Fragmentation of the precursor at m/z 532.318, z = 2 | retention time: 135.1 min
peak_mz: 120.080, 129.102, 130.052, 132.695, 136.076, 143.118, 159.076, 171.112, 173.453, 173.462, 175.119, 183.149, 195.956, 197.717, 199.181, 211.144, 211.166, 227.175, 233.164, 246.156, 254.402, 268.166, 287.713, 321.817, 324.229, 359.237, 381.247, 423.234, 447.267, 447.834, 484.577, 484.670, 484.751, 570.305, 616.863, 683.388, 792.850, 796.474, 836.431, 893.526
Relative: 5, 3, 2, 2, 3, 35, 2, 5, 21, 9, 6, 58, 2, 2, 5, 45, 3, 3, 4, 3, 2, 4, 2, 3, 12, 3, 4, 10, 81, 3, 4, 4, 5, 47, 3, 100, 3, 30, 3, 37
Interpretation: GIPLLFTFR (very high, 99%)
Monoisotopic mass: 1062.6226 Da; Matched intensity: 84%; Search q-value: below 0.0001; Species: Enterocloster citroniae
Fragment ions: imm F 120.08, a2 143.12, b2 171.11, y1 175.12, internal IP-CO 183.15, internal LL-CO 199.18, internal IP 211.14, internal LL 227.18, b3 268.17, internal IPL 324.23, b4 381.25, y3 423.23, y7²⁺ 447.27, y4 570.31, y5 683.39, y6 796.47, y7 893.53

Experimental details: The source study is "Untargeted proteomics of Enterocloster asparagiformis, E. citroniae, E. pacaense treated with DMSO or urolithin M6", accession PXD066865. Conditions of this sample: material: cell lysate; treatment: vehicle (DMSO); time: 4 h. Digestion: trypsin. Acquired on Orbitrap Fusion.